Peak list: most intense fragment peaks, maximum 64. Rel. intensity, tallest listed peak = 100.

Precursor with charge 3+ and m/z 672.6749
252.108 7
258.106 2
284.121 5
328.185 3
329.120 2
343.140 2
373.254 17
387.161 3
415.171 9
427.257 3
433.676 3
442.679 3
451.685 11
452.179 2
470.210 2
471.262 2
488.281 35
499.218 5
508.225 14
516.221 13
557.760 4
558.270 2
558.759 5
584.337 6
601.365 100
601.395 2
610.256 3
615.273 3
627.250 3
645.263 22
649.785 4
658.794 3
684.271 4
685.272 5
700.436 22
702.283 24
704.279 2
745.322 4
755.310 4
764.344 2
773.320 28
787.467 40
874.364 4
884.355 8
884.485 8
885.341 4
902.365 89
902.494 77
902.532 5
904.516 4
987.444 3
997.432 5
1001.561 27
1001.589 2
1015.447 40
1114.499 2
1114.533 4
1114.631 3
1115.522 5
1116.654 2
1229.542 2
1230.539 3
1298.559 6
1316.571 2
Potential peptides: {"[Carbamidomethyl]-GHYTEGAELVDSVLDVVR": 0.45, "GH[Carbamidomethyl]YTEGAELVDSVLDVVR": 0.25, "other": 0.30}
The fragments leave the site open.
Precursor neutral mass: 2015.003 Da
Fragment annotation under the best match:
252.108,b2
258.106,int(EGA)
328.185,int(LVD)
373.254,y3
387.161,b7 2+
415.171,b3
427.257,int(VLDV)
442.679,b8-H2O 2+
451.685,b8 2+
488.281,y4
499.218,b9-H2O 2+
508.225,b9 2+
516.221,b4
557.760,b10 2+
584.337,y5-NH3
601.365,y5
615.273,b11 2+
627.250,b5-H2O
645.263,b5
649.785,b12-H2O 2+
658.794,b12 2+
684.271,b6-H2O
700.436,y6
702.283,b6
745.322,a7
755.310,b7-H2O
773.320,b7
787.467,y7
874.364,a8
884.355,b8-H2O
884.485,y8-H2O
902.365,b8
902.494,y8
987.444,a9
997.432,b9-H2O
1001.561,y9
1015.447,b9
1229.542,b11
1230.539,b11 M+1
1298.559,b12-H2O
1316.571,b12

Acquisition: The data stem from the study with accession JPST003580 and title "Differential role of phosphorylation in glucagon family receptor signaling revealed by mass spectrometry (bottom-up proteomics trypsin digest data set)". The sample was sourced from Homo sapiens. The proteins were cleaved with trypsin.